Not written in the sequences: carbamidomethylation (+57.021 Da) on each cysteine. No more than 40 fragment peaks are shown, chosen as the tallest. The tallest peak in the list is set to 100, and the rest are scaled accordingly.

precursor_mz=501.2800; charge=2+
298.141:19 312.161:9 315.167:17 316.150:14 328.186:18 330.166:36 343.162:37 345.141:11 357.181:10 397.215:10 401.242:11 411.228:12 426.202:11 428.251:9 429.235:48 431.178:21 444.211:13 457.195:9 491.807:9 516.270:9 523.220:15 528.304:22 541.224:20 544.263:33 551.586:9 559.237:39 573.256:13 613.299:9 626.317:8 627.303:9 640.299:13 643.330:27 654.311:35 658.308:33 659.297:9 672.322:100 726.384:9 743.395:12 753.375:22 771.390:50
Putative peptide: GADVTDIVVL
Est. probability: 98%
Other contenders: -
Modified residues: none; Theoretical neutral mass: 1000.5441 Da; Error: +1.4 ppm; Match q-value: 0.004; Source protein: Translation initiation factor IF-2 (infB, Q1DAM6); Protein positions: 639-648; Peptide ends: one end was not made by the enzyme
Assignments:
298.141 → int. DVT-H2O
315.167 → a4
316.150 → int. DVT
328.186 → int. DIV
330.166 → int. TDI
343.162 → b4
426.202 → b5-H2O
429.235 → int. VTDI
431.178 → int. DVTD
444.211 → b5
541.224 → b6-H2O
559.237 → b6
654.311 → b7-H2O
672.322 → b7
743.395 → a8
753.375 → b8-H2O
771.390 → b8

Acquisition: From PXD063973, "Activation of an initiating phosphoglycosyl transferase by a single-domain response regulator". Origin (species): Myxococcus xanthus DK 1622. Cells grown exponentially in 1% CTT broth; whole-cell SLS lysis, trypsin digest and DIA, or biotin labelling, streptavidin pull-down and on-bead digest with DDA; nanoLC C18, Orbitrap Exploris 480, HCD. Experimental condition: strain: DK1622 background; material: cells. Protein digestion was performed with trypsin. Fragmentation by HCD; spectra measured on Orbitrap Exploris 480.